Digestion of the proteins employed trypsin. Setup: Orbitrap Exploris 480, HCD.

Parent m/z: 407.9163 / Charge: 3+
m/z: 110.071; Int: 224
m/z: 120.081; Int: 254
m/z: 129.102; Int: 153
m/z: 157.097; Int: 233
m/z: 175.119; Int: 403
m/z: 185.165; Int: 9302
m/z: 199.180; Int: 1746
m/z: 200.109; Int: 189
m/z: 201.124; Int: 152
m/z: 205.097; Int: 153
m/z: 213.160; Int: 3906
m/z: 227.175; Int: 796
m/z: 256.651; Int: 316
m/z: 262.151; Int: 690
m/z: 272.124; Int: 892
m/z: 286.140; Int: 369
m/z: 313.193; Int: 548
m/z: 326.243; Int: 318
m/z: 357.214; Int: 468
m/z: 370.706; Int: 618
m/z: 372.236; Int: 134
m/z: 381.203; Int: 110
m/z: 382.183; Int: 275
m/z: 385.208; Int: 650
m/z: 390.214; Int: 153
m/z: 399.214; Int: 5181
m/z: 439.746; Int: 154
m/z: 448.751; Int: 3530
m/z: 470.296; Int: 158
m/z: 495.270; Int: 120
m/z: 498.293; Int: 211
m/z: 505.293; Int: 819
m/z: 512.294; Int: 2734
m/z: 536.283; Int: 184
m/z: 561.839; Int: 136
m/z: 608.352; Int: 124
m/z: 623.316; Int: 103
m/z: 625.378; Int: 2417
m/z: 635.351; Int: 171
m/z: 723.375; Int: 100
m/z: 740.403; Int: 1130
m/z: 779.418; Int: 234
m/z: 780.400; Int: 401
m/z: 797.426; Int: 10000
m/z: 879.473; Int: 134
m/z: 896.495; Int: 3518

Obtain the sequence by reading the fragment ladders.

With m/z 407.9163 and charge 3+, the precursor has a neutral mass of 1220.727 Da.

y-ion ladder, read starting at the C-terminus, from H2O plus a proton (19.018):
y1 175.119: +156.101 = R
y2 262.151: +87.032 = S
y3 399.214: +137.063 = H
y4 512.294: +113.080 = L/I
y5 625.378: +113.084 = L/I
y6 740.403: +115.025 = D
y7 797.426: +57.023 = G
y8 896.495: +99.069 = V
Remainder from the last y ion to MH+: 325.24 = residues left unassigned

From the N-terminus, the b series, with one proton (1.007) as its origin:
b2 213.160: +212.153 = a gap that could be L/I + V
b3 326.243: +113.083 = L/I

Putting the steps together: [gap 212.153]LVGDLLHSR. This is not a full sequence. L stands for leucine or isoleucine, which have the same mass.

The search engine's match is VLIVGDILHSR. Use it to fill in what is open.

VL accounts for the 212.153 gap (calc. 212.152).
Its calculated mass is 1220.724 Da, and the precursor gives 1220.727.

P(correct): 0.99
Fragment annotation:
- 110.071: imm(H)
- 129.102: internal VG-CO
- 157.097: internal VG
- 175.119: y1
- 185.165: a2
- 199.180: internal LI-CO
- 200.109: y3²⁺
- 213.160: b2
- 227.175: internal LI
- 256.651: y4²⁺
- 262.151: y2
- 272.124: internal VGD
- 286.140: internal GDI
- 313.193: y5²⁺
- 326.243: b3
- 370.706: y6²⁺
- 381.203: y3-H2O
- 382.183: y3-NH3
- 385.208: internal IVGD
- 390.214: y7-H2O²⁺
- 399.214: y3
- 439.746: y8-H2O²⁺
- 448.751: y8²⁺
- 495.270: y4-NH3
- 505.293: y9²⁺
- 512.294: y4
- 561.839: y10²⁺
- 608.352: y5-NH3
- 625.378: y5
- 723.375: y6-NH3
- 740.403: y6
- 779.418: y7-H2O
- 780.400: y7-NH3
- 797.426: y7
- 879.473: y8-NH3
- 896.495: y8